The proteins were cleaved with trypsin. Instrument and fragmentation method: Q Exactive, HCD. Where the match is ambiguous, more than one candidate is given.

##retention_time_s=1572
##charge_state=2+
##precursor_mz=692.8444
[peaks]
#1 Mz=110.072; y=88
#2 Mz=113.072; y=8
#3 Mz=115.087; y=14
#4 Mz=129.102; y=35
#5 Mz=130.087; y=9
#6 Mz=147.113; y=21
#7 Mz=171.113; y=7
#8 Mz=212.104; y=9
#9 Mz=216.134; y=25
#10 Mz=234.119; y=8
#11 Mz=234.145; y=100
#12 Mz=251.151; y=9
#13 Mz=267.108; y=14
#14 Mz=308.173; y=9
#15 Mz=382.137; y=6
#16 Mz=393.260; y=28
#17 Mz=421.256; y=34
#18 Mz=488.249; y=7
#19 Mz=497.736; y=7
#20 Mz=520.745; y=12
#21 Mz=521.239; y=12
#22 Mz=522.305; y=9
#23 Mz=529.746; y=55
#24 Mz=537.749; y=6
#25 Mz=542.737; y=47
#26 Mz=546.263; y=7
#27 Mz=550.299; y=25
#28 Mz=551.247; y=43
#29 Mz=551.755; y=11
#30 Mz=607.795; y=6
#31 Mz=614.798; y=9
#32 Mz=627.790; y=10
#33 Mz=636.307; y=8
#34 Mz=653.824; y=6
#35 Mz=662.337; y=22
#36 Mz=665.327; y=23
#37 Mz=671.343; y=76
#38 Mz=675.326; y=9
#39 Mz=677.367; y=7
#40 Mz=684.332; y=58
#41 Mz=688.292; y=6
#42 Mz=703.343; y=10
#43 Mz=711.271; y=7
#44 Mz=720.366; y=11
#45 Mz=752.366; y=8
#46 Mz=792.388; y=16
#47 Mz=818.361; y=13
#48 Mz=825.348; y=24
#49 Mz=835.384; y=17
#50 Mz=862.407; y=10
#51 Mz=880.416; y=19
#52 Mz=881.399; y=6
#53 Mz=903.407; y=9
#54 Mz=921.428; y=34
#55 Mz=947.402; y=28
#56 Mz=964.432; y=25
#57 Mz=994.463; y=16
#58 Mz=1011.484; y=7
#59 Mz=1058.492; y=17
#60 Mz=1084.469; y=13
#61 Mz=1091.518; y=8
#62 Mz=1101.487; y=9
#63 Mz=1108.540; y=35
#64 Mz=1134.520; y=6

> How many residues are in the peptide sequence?
Peptide length = 12 residues.

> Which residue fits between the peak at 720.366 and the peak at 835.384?
Gap of 115.018 observed, consistent with residue mass 115.027 for aspartate (D).

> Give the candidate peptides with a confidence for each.
  LGIHEDSQNR(+0.98)SK (0.90)

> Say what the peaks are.
147.113 = y1 | 234.145 = y2 | 720.366 = y6 | 835.384 = y7 | 964.432 = y8 | 1101.487 = y9 | 551.247 = y9(2+) | 607.795 = y10(2+) | 636.307 = y11(2+) | 171.113 = b2 | 421.256 = b4 | 550.299 = b5 | 665.327 = b6 | 752.366 = b7 | 880.416 = b8 | 994.463 = b9 | 497.736 = b9(2+) | 129.102 = y1-H2O | 130.087 = y1-NH3 | 216.134 = y2-H2O | 488.249 = y4-NH3 | 703.343 = y6-NH3 | 818.361 = y7-NH3 | 947.402 = y8-NH3 | 1084.469 = y9-NH3 | 542.737 = y9-NH3(2+) | 627.790 = y11-NH3(2+) | 862.407 = b8-H2O | 1134.520 = b10-NH3 | 393.260 = a4 | 522.305 = a5 | 684.332 = precursor-NH3(2+) | 251.151 = int IH | 267.108 = int HE | 308.173 = int GIH | 382.137 = int HED | 110.072 = Imm-H

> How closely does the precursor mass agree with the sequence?
The m/z calculates to 692.8444, so the error is 0.0 ppm.

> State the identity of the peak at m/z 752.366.
The peak at m/z 752.366 is b7: the first 7 residues (LGIHEDS), charge 1+.

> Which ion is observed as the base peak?
m/z 234.145 is identified as y2, representing the last 2 residues (SK), charge 1+.